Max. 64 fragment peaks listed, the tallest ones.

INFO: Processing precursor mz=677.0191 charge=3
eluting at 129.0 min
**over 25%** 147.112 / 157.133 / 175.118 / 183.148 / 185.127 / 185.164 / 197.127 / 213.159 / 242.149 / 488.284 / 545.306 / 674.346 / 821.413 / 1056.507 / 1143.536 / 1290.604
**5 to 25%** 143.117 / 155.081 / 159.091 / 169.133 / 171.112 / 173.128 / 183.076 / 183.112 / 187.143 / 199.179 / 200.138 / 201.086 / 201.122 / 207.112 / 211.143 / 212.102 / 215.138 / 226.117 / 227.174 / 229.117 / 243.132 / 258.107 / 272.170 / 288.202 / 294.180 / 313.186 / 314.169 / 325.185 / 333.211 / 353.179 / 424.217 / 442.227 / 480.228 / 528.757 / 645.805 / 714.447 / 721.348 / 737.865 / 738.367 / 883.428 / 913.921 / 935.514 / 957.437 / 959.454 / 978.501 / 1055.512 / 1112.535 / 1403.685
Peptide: ALEAGIAIFSPHTSWDSVK
Assignment confidence: very high, 99%
Also possible: n/a
PTMs: none; Chemical formula: C93H141N23O28; Intensity explained: 43%; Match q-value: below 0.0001; Protein: NIF3-like protein 1 (nif3l1, A0A671YGQ0); Residues: 167-185; Species: Sparus aurata; Precursor neutral mass: 2028.035 Da
Fragment assignments: y1 at 147.112; y3 at 333.211; y6 at 721.348; y8 at 959.454; y8²⁺ at 480.228; y9 at 1056.507; y9²⁺ at 528.757; y10 at 1143.536; y11 at 1290.604; y11²⁺ at 645.805; y12 at 1403.685; y13²⁺ at 737.865; b2 at 185.127; b3 at 314.169; b5 at 442.227; b5-H2O at 424.217; b17-H2O²⁺ at 883.428; a2 at 157.133; internal-AGI at 242.149; internal-EAG at 258.107; internal-AGIA at 313.186; immonium W at 159.091; y13²⁺+i at 738.367
Likely also present: IVVGSDDQTGSFFEGPPFK (3+), giving b2 at 213.159; y2 at 294.180; y4 at 488.284; y5 at 545.306; y6 at 674.346; y7 at 821.413; y9 at 1055.512; y10 at 1112.535

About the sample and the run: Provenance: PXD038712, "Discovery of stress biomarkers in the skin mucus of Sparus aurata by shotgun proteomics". Sample species: Sparus aurata. The sample: material: skin mucus; treatment: hypoxia. Protein cleavage by trypsin. Instrument of acquisition: Q Exactive.